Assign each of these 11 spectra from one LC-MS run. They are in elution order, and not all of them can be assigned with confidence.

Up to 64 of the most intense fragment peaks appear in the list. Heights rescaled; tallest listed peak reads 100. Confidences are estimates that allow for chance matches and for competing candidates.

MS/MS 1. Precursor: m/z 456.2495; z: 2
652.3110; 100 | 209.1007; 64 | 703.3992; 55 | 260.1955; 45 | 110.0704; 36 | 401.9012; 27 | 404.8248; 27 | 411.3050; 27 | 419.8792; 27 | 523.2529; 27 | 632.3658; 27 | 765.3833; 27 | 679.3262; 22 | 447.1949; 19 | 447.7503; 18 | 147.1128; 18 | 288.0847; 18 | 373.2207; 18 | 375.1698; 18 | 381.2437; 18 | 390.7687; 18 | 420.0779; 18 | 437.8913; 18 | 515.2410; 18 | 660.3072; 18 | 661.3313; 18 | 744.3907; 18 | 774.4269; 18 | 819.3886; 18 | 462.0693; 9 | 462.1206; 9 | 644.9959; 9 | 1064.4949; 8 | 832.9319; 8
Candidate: HAAAVSDLK, probability 75%
Peak labels:
m/z 147.11: y1 +K
m/z 260.20: y2 +L
m/z 632.37: y6
m/z 703.40: y7 +A
m/z 774.43: y8 +A
m/z 209.10: b2 +HA
m/z 652.31: b7
m/z 765.38: b8 +L
m/z 110.07: immonium H

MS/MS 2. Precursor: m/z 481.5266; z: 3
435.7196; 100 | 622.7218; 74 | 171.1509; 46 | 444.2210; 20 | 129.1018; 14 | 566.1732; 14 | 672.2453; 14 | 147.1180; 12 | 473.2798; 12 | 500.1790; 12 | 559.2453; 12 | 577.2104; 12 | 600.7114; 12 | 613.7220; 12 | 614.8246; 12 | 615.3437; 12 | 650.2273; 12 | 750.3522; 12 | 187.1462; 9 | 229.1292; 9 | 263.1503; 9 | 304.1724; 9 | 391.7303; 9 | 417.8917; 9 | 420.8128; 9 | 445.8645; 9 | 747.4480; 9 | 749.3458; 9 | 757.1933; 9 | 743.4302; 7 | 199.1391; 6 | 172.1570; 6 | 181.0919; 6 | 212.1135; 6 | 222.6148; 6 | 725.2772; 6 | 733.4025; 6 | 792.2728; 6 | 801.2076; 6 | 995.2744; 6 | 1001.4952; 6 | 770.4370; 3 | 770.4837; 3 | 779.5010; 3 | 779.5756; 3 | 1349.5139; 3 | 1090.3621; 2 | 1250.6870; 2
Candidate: not identified

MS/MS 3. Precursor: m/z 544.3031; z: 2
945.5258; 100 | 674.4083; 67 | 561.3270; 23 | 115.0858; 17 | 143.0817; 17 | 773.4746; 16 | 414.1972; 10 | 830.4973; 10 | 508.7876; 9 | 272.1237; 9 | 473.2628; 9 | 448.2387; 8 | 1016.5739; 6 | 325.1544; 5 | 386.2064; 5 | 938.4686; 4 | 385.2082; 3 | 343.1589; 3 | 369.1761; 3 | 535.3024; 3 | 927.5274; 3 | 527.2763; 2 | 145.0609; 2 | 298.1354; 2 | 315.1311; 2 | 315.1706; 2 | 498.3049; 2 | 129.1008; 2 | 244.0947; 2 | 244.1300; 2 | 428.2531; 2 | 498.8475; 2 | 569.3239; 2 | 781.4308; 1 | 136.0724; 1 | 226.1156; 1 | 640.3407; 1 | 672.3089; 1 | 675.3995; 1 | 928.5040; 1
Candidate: unidentified
Seems to contain ions of: AANGVIIATEK, 2+, precursor 543.81. Ions: b2 143.08, y4 448.24, y5 561.33, y6 674.41, y7 773.47, y8 830.50

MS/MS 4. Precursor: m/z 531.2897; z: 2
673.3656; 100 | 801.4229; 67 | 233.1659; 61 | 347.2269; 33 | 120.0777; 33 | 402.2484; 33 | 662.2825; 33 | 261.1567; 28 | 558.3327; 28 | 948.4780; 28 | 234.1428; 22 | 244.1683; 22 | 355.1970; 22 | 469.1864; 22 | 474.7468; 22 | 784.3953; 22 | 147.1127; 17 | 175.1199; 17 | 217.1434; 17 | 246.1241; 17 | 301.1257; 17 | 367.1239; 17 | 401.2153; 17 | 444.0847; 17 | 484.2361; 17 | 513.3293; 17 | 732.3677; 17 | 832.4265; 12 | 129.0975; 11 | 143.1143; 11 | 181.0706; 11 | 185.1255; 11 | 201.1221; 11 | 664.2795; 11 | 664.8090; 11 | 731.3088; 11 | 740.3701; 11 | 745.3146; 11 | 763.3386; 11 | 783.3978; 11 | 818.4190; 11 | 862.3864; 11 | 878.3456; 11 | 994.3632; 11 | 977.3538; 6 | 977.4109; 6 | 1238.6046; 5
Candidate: LFQDGVVQR, probability 95%
Peak labels:
m/z 175.12: y1 +R
m/z 402.25: y3 +VQ
m/z 558.33: y5 +GV
m/z 673.37: y6 +D
m/z 801.42: y7 +Q
m/z 401.22: y7(2+)
m/z 948.48: y8 +F
m/z 474.75: y8(2+)
m/z 261.16: b2 +LF
m/z 783.40: y7-18
m/z 784.40: y7-17
m/z 233.17: a2

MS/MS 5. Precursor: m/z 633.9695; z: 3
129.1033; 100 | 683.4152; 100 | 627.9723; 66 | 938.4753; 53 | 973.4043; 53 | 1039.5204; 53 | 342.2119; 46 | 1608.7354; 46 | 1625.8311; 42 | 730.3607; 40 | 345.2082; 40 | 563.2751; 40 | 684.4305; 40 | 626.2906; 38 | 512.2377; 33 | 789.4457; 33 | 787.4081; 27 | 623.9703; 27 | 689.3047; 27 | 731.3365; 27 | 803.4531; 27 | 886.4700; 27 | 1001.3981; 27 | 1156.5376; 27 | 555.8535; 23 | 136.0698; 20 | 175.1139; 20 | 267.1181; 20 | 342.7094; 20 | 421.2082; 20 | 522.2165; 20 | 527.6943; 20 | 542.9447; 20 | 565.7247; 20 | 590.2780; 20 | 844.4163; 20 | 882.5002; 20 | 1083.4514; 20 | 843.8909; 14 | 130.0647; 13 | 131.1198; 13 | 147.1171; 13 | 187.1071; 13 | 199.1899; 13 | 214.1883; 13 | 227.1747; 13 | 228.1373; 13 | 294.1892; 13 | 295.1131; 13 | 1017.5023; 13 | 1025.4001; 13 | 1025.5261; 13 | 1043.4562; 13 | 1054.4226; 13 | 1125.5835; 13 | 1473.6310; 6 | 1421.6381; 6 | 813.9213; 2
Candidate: unassigned

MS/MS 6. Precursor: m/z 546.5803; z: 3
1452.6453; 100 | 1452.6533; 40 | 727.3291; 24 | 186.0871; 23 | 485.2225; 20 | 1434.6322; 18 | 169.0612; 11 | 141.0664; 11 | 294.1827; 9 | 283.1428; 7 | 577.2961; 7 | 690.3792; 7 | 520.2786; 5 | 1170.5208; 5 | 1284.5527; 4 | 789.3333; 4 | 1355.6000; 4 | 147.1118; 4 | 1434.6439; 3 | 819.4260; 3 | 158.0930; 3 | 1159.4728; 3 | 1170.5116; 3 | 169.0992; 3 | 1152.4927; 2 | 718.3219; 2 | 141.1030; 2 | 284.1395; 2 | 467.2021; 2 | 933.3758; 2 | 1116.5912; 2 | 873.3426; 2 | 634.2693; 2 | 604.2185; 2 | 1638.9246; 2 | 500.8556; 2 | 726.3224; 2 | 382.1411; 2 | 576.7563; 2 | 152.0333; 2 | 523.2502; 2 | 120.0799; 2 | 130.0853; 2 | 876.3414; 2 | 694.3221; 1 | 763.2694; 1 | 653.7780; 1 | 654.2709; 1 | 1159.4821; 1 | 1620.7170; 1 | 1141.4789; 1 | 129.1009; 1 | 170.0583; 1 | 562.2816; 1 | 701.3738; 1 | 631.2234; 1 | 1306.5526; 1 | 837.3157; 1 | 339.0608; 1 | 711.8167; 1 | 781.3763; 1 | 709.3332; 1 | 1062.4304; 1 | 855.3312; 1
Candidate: unassigned

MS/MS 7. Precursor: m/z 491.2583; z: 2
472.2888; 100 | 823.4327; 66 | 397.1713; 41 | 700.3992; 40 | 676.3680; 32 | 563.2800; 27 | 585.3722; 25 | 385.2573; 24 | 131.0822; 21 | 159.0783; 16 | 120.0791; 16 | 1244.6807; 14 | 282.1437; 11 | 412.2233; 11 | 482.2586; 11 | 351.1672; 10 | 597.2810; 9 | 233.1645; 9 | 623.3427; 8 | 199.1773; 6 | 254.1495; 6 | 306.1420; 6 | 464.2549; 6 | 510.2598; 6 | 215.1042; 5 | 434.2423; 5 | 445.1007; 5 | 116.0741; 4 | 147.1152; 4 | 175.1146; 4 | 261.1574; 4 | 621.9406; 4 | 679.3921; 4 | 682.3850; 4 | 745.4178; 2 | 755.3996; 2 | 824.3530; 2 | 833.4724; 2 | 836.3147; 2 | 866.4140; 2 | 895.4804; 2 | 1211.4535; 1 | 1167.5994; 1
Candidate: SAFLETWK, probability 65%
Peak labels:
m/z 147.12: y1 +K
m/z 434.24: y3 +TW
m/z 563.28: y4 +E
m/z 282.14: y4(2+)
m/z 676.37: y5 +L
m/z 823.43: y6 +F
m/z 412.22: y6(2+)
m/z 159.08: b2 +SA
m/z 306.14: b3 +F
m/z 131.08: a2
m/z 482.26: parent-18(2+)
m/z 120.08: immonium F

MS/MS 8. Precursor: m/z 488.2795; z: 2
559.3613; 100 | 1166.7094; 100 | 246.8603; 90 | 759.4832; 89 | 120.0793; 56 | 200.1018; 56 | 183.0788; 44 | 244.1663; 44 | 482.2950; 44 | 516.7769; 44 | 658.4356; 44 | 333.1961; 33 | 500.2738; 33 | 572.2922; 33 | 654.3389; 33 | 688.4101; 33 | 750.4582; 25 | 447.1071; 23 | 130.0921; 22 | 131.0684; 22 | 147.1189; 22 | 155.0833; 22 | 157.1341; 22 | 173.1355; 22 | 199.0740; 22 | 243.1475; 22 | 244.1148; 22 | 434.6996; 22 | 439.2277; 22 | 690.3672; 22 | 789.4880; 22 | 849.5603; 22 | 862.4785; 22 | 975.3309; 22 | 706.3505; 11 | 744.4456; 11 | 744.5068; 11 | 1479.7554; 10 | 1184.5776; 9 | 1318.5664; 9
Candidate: DTTVLLWK, probability 70%
Peak labels:
m/z 333.20: y2 +WK
m/z 559.36: y4 +LL
m/z 658.44: y5 +V
m/z 759.48: y6 +T
m/z 199.07: b2-18

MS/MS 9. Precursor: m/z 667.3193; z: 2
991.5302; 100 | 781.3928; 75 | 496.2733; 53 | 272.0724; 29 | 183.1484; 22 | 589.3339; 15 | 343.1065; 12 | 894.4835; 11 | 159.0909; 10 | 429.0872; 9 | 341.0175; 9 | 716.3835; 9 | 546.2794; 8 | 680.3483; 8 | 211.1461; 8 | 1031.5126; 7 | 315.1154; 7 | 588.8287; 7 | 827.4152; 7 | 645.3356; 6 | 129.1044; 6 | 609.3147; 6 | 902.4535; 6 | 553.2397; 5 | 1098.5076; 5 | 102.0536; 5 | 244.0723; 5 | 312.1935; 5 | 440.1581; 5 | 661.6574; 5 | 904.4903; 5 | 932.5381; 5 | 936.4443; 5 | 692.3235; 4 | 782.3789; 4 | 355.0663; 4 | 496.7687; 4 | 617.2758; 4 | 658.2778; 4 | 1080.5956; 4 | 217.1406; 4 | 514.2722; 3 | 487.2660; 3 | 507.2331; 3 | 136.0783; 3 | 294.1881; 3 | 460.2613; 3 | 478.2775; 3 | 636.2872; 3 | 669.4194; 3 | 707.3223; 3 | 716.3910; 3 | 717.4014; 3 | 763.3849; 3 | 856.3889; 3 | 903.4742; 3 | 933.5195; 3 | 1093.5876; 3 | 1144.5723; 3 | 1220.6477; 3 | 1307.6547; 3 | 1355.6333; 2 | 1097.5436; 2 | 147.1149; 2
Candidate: no confident match

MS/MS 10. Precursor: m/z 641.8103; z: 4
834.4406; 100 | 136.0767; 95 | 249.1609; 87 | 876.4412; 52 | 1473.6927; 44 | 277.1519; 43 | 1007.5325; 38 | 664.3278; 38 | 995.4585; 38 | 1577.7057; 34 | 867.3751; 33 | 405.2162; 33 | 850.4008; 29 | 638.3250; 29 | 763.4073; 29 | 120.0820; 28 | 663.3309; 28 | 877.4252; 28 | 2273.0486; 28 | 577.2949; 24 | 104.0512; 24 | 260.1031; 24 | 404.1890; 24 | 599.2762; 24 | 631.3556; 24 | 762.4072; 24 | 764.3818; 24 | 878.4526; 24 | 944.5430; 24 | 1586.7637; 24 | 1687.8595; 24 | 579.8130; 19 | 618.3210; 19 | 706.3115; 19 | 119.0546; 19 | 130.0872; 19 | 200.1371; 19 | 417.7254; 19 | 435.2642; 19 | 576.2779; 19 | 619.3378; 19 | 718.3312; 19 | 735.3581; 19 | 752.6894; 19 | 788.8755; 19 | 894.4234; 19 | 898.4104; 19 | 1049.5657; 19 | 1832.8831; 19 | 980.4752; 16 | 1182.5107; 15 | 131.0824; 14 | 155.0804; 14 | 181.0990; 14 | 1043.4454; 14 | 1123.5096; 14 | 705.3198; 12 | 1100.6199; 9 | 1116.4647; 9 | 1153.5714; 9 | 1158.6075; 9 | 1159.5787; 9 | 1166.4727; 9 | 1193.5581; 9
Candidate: not identified

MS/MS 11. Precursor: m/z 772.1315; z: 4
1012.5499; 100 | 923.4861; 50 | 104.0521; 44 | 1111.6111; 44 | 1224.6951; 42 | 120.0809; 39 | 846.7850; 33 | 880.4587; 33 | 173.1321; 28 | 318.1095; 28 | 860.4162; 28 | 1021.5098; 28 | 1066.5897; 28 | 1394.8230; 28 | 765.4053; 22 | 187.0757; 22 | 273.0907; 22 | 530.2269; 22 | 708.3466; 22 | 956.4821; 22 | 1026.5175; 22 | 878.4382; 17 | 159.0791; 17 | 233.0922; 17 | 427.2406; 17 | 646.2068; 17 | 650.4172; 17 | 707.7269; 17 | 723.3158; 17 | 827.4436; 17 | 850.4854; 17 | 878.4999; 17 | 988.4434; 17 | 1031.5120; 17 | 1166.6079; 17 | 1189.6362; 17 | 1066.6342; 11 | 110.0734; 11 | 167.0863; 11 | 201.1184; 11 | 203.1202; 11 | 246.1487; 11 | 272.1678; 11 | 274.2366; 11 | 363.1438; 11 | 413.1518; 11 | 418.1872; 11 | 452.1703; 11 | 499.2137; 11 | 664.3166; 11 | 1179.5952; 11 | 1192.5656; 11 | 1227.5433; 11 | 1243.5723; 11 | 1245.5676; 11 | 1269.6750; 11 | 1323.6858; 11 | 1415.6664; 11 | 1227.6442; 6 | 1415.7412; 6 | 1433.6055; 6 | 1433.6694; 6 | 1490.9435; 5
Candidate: DAMETASQSGDRELAEGLLVYFIEQGKK, probability 90%
Peak labels:
m/z 1012.55: y8
m/z 1111.61: y9 +V
m/z 1224.70: y10 +L
m/z 1394.82: y12 +GL
m/z 1269.68: y23(2+)
m/z 846.79: y23(3+)
m/z 880.46: y24(3+) +T
m/z 923.49: y25(3+) +E
m/z 187.08: b2 +DA
m/z 318.11: b3 +M
m/z 1192.57: b22(2+)
m/z 159.08: a2
m/z 104.05: immonium M
m/z 120.08: immonium F

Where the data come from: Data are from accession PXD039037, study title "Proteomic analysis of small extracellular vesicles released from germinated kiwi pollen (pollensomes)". Sample species: Actinidia chinensis. Extracellular vesicles (pollensomes) were isolated from the medium of kiwi pollen germinated in vitro and profiled by proteomics. The aim was to characterise the vesicle proteome and its markers such as ALIX homolog. The sample: material: extracellular vesicles from pollen; treatment: germinated pollen; medium: germination medium (10% sucrose, boric acid, calcium nitrate). The proteins were cleaved with trypsin. Instrument of acquisition: TripleTOF 6600.